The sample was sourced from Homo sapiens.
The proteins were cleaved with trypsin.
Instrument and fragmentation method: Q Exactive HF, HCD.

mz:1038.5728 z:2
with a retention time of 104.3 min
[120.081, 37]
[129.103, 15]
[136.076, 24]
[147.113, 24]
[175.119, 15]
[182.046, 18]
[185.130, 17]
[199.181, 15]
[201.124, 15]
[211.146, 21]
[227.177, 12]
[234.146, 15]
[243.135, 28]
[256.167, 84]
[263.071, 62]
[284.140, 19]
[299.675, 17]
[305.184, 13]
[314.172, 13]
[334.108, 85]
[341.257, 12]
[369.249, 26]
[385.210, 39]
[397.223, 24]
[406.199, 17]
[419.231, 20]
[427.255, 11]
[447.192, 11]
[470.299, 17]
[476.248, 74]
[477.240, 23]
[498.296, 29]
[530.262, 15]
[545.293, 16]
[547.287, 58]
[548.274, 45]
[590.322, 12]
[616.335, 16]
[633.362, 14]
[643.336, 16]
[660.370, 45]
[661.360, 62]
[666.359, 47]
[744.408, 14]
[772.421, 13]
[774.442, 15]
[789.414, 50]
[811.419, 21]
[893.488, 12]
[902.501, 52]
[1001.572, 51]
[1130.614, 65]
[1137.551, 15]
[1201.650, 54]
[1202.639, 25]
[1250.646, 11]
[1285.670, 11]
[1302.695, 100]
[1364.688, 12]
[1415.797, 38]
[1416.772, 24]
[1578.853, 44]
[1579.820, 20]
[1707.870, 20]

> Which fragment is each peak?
[(147.113, "y1"), (234.146, "y2"), (305.184, "y3"), (419.231, "y4"), (476.248, "y5"), (547.287, "y6"), (660.370, "y7"), (789.414, "y8"), (902.501, "y9"), (1001.572, "y10"), (1130.614, "y11"), (1201.650, "y12"), (1302.695, "y13"), (1415.797, "y14"), (1578.853, "y15"), (1707.870, "y16"), (256.167, "b3"), (369.249, "b4"), (498.296, "b5"), (661.360, "b6"), (774.442, "b7"), (1416.772, "b13"), (129.103, "y1-H2O"), (530.262, "y6-NH3"), (1285.670, "y13-NH3"), (341.257, "a4"), (470.299, "a5"), (633.362, "a6"), (185.130, "AI internal"), (199.181, "IL-CO internal"), (227.177, "IL internal"), (243.135, "LE internal"), (314.172, "ELA internal"), (406.199, "LEY internal"), (427.255, "AILE internal"), (136.076, "immonium Y")]

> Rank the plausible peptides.
AAILEYLTAEVLELAGNASK
Posterior probability: 99%

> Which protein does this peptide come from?
Histone H2A.Z (H2AZ1, P0C0S5), residues 56 to 75 (not unique: other genes encoding it, 1).